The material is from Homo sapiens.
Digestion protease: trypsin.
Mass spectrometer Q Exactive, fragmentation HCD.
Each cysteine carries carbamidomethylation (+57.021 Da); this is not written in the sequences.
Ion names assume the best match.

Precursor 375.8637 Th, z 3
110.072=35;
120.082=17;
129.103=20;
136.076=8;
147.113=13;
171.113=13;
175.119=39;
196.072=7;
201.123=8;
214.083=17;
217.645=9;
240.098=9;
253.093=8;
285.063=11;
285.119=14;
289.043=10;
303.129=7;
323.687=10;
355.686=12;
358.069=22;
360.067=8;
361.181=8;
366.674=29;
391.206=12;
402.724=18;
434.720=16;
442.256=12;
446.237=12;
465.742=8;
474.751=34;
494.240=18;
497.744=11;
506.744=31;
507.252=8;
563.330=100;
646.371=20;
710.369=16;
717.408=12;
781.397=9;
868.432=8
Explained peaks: {"175.12": "y1", "563.33": "y4", "710.37": "y5", "355.69": "y5++", "781.40": "y6", "391.21": "y6++", "868.43": "y7", "434.72": "y7++", "506.74": "y9++", "171.11": "b2", "646.37": "y5-CH4SO", "323.69": "y5-CH4SO++", "717.41": "y6-CH4SO", "402.72": "y7-CH4SO++", "474.75": "y9-CH4SO++", "497.74": "y9-H2O++", "303.13": "internal GSSA", "136.08": "imm Y"}
Peptide call: IGSSAM(+15.99)PYKR
Confidence: firm, 99%
Alternatives: -
Formula: C48H80N14O15S | Calculated mass: 1124.5648 Da | Precursor error: +3.9 ppm | Bonds covered: 7 of 9 | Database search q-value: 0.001 | From protein: Adenylosuccinate lyase (ADSL, P30566) | Measured neutral mass: 1124.569 Da